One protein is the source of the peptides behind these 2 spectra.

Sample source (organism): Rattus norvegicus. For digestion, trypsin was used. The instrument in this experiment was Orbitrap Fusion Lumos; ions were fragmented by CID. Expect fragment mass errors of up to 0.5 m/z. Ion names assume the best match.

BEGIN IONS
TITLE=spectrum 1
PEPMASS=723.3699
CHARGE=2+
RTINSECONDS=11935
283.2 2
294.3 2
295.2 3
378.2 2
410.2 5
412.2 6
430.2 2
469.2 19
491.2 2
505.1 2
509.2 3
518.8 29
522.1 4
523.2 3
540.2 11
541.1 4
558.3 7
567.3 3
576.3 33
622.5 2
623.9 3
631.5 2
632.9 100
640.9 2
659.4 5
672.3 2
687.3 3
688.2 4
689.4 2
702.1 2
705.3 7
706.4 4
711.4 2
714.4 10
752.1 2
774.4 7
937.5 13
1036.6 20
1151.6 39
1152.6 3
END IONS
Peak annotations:
  295.2 y2
  410.2 y3
  509.2 y4
  672.3 y5
  659.4 b4
  774.4 b5
  937.5 b6
  1036.6 b7
  1151.6 b8
  491.2 y4-H2O
  714.4 parent-H2O²⁺
  1152.6 b8 M+1
Putative IDs: {"[+229.1629]-STQLDYVDLY": "99%"}

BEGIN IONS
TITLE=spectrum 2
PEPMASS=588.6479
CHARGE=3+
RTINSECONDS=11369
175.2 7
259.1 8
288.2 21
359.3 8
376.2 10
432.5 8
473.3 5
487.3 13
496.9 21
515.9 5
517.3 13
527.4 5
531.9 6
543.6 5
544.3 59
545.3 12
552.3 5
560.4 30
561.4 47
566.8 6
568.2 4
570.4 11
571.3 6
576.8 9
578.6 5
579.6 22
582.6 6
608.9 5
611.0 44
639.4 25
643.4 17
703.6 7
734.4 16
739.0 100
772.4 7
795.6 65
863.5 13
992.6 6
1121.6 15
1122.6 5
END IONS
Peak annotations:
  175.2 y1
  288.2 y2
  359.3 y3
  487.3 y4
  544.3 y5
  643.4 y6
  772.4 y7
  515.9 y9²⁺
  734.4 b4
  863.5 b5
  992.6 b6
  496.9 b6²⁺
  1121.6 b7
  561.4 b7²⁺
  611.0 b8²⁺
  639.4 b9²⁺
  703.6 b10²⁺
  739.0 b11²⁺
  795.6 b12²⁺
  527.4 y5-NH3
  552.3 b7-H2O²⁺
  545.3 y5 M+1
  1122.6 b7 M+1
Putative IDs: {"[+229.1629]-LYEVEEEVGQAIR": "99%"}

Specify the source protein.
3-alpha-hydroxysteroid dehydrogenase (Akr1c9, P23457).

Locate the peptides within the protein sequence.
LYEVEEEVGQAIR (54-66), STQLDYVDLY (105-114).

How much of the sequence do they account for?
Together they cover 23 out of 322 residues (7%).